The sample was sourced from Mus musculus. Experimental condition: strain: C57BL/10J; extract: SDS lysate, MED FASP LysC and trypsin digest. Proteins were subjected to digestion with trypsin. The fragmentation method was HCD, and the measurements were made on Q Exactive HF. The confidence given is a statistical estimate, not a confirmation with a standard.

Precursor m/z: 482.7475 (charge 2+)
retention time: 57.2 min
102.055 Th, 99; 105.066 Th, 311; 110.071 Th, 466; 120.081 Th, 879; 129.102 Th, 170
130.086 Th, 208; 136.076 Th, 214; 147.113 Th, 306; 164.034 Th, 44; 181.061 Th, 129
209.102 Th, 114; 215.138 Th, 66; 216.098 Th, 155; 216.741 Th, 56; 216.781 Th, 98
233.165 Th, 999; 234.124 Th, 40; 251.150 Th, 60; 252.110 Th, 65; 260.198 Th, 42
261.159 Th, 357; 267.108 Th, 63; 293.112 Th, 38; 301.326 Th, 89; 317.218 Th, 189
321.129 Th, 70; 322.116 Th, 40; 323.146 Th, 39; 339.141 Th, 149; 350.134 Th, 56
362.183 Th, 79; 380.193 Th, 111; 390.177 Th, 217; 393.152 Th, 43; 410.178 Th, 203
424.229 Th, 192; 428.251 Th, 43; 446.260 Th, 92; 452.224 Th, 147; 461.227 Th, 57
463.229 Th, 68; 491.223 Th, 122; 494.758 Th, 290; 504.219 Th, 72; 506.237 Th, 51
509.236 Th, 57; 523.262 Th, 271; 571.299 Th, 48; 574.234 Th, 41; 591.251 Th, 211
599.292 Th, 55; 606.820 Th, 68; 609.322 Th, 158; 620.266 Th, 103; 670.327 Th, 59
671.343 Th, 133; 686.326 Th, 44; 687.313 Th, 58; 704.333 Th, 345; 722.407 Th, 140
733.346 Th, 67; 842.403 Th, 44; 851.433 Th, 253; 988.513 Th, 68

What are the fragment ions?
110.071 imm(H); 120.081 imm(F); 136.076 imm(Y); 209.102 int(HA); 233.165 a2; 252.110 int(NH); 261.159 b2; 321.129 int(SNH-H2O); 323.146 int(NHA); 339.141 int(SNH); 390.177 y3; 410.178 int(SNHA); 452.224 int(ISNH); 504.219 y4; 591.251 y5; 686.326 y6-H2O; 687.313 y6-NH3; 704.333 y6

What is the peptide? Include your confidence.
LFISNHAY (confident)